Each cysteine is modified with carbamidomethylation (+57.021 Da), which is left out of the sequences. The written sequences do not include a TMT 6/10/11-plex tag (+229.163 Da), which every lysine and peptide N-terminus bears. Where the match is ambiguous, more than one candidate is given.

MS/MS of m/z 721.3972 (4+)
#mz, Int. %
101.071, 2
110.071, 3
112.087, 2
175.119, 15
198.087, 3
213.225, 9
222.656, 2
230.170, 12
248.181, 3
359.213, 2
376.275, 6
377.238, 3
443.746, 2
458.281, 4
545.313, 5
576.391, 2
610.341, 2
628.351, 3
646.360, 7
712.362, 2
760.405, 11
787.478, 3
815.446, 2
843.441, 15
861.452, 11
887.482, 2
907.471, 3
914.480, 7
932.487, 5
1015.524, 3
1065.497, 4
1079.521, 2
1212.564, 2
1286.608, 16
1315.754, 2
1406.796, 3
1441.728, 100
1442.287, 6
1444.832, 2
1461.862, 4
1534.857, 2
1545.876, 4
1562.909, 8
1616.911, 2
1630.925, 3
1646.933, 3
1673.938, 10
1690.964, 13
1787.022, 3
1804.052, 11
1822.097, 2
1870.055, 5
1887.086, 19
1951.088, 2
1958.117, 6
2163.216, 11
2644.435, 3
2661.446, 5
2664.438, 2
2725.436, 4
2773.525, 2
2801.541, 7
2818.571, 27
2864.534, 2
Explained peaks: y(1) +R 175.119, y(3)++ +LR 222.656, y(6) +ITE 787.478, y(10) 1461.862, y(11) +T 1562.909, y(12) +Q 1690.964, y(13) +I 1804.052, y(14) +M[Oxidation] 1951.088, b(1) +E 359.213, b(2) +V 458.281, b(3) +S 545.313, b(4) +T 646.360, b(5) +N 760.405, b(6) +T 861.452, b(7) +A 932.487, b(8) +M[Oxidation] 1079.521, y(10)-NH3 1444.832, y(11)-NH3 1545.876, y(12)-NH3 1673.938, y(13)-NH3 1787.022, y(14)-CH4SO 1887.086, y(15)-CH4SO 1958.117, b(4)-H2O 628.351, b(6)-H2O 843.441, b(7)-H2O 914.480, b(8)-CH4SO 1015.524, imm Q 101.071, imm R-NH3 112.087, tag ion 230.170
Peptide matches: {"EVSTNTAM[Oxidation]IQTSKTEITELRR": 0.99}
Mods: oxidation on M8 | Formula: C115[13C]8H214N32[15N]2O42S | Calculated monoisotopic mass: 2881.5585 Da | Mass error: +0.4 ppm | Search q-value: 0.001 | Precursor neutral mass: 2881.560 Da | Order not fixed by the main ion series: S12-E15, I16-E18, L19-R20

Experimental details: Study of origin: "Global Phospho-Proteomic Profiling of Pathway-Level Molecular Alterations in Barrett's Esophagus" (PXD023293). The biological source of the sample is Homo sapiens. Sample conditions: material: esophageal biopsy; multiplexed: Barrett's esophagus, paired adjacent normal and non-Barrett's control biopsies. The digest was prepared with trypsin. MS/MS acquired on Q Exactive HF-X. Fragment peaks have been charge-reduced to 1+ wherever their charge could be determined.